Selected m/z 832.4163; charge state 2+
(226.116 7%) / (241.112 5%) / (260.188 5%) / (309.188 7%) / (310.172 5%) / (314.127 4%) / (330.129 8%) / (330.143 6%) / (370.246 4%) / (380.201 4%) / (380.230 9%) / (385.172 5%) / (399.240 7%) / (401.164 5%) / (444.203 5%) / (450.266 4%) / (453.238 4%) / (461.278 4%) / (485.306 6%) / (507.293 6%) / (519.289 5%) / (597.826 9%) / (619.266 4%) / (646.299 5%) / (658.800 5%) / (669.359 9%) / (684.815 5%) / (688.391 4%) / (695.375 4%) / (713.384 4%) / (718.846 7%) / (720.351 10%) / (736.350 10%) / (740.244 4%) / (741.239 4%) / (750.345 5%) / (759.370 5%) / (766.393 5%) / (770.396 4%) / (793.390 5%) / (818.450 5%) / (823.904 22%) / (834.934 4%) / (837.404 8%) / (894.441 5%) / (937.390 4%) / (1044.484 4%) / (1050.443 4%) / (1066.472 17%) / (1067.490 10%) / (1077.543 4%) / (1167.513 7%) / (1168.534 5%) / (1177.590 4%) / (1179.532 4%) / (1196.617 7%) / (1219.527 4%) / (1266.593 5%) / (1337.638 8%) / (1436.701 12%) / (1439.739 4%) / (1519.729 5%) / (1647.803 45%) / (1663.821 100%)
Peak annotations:
y5 485.306
y7 736.350
y8 837.404
y9 894.441
y11 1066.472
y12 1167.513
y13 1266.593
y14 1337.638
y15 1436.701
y15^2+ 718.846
b8 770.396
b12 1179.532
y16-18^2+ 759.370
b3-18 309.188
b3-17 310.172
b4-18 380.230
b13-17 1219.527
parent-17^2+ 823.904
parent 1663.821
int(GPA) 226.116
Match: QVVAVTGDGTNDGPALK, carrying a sodium ion in place of a proton (+21.982 Da) at an undetermined site - 0.90
Precursor neutral mass: 1662.818 Da

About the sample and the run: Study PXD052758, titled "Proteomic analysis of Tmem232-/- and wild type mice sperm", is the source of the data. The origin of the sample is Mus musculus. Sample details: material: sperm from caudal epididymis; time: 8 weeks old; multiplexed genotypes: Tmem232 knockout and wild type. The proteins had been digested by trypsin. Acquisition was done on timsTOF Pro. Fragment peaks have been charge-reduced to 1+ wherever their charge could be determined.